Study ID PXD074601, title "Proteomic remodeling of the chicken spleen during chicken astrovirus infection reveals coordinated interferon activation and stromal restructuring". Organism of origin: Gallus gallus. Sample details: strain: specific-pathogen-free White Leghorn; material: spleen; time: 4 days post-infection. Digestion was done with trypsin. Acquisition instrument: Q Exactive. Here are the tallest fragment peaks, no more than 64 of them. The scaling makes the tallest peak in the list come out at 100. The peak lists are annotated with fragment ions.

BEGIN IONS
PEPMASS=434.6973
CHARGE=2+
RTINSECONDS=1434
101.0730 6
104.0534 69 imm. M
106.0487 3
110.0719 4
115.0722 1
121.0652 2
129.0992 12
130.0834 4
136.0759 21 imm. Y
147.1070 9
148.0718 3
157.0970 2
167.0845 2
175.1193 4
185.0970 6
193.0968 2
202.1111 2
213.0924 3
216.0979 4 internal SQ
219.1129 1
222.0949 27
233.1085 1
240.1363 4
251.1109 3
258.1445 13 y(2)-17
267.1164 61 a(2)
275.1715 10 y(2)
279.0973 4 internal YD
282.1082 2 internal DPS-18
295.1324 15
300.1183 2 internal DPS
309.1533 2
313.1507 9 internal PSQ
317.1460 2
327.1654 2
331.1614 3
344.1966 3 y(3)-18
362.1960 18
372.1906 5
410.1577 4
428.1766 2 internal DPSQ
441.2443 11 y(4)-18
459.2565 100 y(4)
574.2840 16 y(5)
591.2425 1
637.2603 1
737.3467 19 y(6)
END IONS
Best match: MYDPSQK, 95%
Formula: C37H57N9O13S | Precursor error: +0.5 ppm | Protein: Uncharacterized protein (SIIL, A0A8V0Y3X9) | Species: Gallus gallus | Measured neutral mass: 867.380 Da